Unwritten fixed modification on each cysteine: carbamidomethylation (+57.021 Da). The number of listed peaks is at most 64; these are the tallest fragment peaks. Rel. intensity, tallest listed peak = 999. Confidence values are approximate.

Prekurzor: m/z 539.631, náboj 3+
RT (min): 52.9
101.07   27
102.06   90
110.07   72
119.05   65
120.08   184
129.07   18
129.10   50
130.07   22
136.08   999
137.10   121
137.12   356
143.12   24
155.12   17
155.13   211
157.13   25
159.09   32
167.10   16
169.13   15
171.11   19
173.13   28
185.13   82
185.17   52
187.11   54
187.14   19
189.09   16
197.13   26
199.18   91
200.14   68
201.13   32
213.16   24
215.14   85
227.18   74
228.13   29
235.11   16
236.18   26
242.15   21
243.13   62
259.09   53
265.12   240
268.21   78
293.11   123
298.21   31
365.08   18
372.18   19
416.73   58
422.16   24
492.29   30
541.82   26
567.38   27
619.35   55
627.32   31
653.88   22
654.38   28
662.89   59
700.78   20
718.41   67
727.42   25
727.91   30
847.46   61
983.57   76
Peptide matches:
- YEEIVK(+8)EVSTYIK(+8) (99%)
Molecular formula: C62[13C]12H117N11[15N]4O24 | Share of listed intensity explained: 67% | Bonds covered: 10 of 12
Assigned peaks:
101.07   27 = unassigned
102.06   90 = Imm-E
110.07   72 = unassigned
119.05   65 = unassigned
120.08   184 = unassigned
129.07   18 = unassigned
129.10   50 = unassigned
130.07   22 = unassigned
136.08   999 = Imm-Y
137.10   121 = unassigned
137.12   356 = y1-18
143.12   24 = unassigned
155.12   17 = unassigned
155.13   211 = y1
157.13   25 = unassigned
159.09   32 = unassigned
167.10   16 = unassigned
169.13   15 = unassigned
171.11   19 = unassigned
173.13   28 = unassigned
185.13   82 = unassigned
185.17   52 = internal IV-28
187.11   54 = internal VS
187.14   19 = unassigned
189.09   16 = internal ST
197.13   26 = unassigned
199.18   91 = unassigned
200.14   68 = unassigned
201.13   32 = unassigned
213.16   24 = internal IV
215.14   85 = internal EI-28
227.18   74 = unassigned
228.13   29 = unassigned
235.11   16 = unassigned
236.18   26 = internal VK(+8)
242.15   21 = unassigned
243.13   62 = internal EI
259.09   53 = internal EE
265.12   240 = a2
268.21   78 = y2
293.11   123 = b2
298.21   31 = unassigned
365.08   18 = unassigned
372.18   19 = unassigned
416.73   58 = unassigned
422.16   24 = b3
492.29   30 = y8(2+)
541.82   26 = y9(2+)
567.38   27 = unassigned
619.35   55 = y5
627.32   31 = unassigned
653.88   22 = y11-18(2+)
654.38   28 = y11-17(2+)
662.89   59 = y11(2+)
700.78   20 = unassigned
718.41   67 = y6
727.42   25 = y12(2+)
727.91   30 = unassigned
847.46   61 = y7
983.57   76 = y8

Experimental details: Sample details: organism: Homo sapiens; hepatitis C virus; strain: Huh7.5; material: cell lysate streptavidin pull-down; extract: biotinylated proteins, streptavidin enrichment, in-gel trypsin digest. The protease here was trypsin. The peptide ions were fragmented by HCD; the mass spectrometer was Q Exactive.